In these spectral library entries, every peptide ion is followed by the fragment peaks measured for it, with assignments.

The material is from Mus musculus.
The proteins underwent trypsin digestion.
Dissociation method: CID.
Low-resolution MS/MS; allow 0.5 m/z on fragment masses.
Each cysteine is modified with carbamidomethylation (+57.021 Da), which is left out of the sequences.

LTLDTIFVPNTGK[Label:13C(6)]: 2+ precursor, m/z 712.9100
311.2,117 "y3";
390.4,85;
395.3,56;
443.5,50;
453.3,76;
458.2,115;
471.9,48;
486.3,49;
488.5,59;
522.2,999 "y5";
523.0,60 "y5 isotope";
526.2,109 "b5-H2O";
568.2,56;
621.2,334 "y6";
622.4,133;
624.9,73;
630.7,50;
635.1,60;
639.3,128 "b6-H2O";
640.2,102;
653.1,55;
656.1,50;
657.4,222 "b6";
658.5,68 "b6 isotope";
660.3,53;
665.2,52;
666.9,96;
676.9,94;
680.9,61;
686.7,186;
694.6,174;
695.4,139;
704.0,252 "prec-H2O++";
705.6,50;
717.4,53;
768.4,773 "y7";
769.5,97 "y7 isotope";
770.5,52;
772.5,61;
773.4,88;
777.8,92;
786.4,127 "b7-H2O";
798.4,48;
815.0,54;
822.6,67;
849.4,50;
855.3,115;
881.6,151 "y8";
885.5,189 "b8-H2O";
886.5,98 "b8-H2O isotope";
903.4,225 "b8";
904.5,118 "b8 isotope";
918.6,75;
953.5,77;
954.4,112;
968.6,124;
973.4,58;
982.9,64;
1024.8,57;
1042.7,70;
1083.6,63;
1113.5,57;
1183.0,46;
1210.5,62 "y11"
Match probability: 99%

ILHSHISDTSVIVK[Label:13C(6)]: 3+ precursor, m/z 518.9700
199.2,422 "a2";
225.1,119;
227.2,230 "b2";
252.2,73 "y2";
281.0,264;
281.7,115;
337.2,170;
338.0,96;
339.4,75;
351.2,193 "b6++";
352.1,129;
362.2,84;
364.3,168 "b3";
365.3,87 "y3";
384.4,284 "y7++";
394.9,216 "b7++";
437.7,171;
441.2,72;
443.7,463 "y12+++ or b8-H2O++";
444.4,191;
452.5,132 "b8++";
457.1,108;
464.3,77 "y4";
474.2,72;
475.2,180;
476.0,77;
481.6,250;
483.1,77;
484.4,132 "y9++";
500.3,100;
501.2,180;
502.9,259 "b9++";
505.2,104;
507.2,76;
509.0,71;
510.0,299;
512.9,167;
537.5,83;
542.3,132;
543.5,93;
551.3,192 "y5";
552.9,189 "y10++";
560.3,78 "a5";
570.3,176 "b5-H2O";
578.7,77;
587.1,186;
588.2,634 "b5";
589.3,179 "b5 isotope";
596.5,347 "y11++";
652.4,493 "y6";
653.4,129 "y6 isotope";
656.0,400 "y12-H2O++";
657.9,185;
664.8,999 "y12++";
665.4,739;
701.4,71 "b6";
721.6,240 "y13++";
722.6,76;
767.3,455 "y7";
768.3,151 "y7 isotope";
854.4,861 "y8";
855.4,332 "y8 isotope";
967.4,93 "y9";
1104.8,86
Match probability: 99%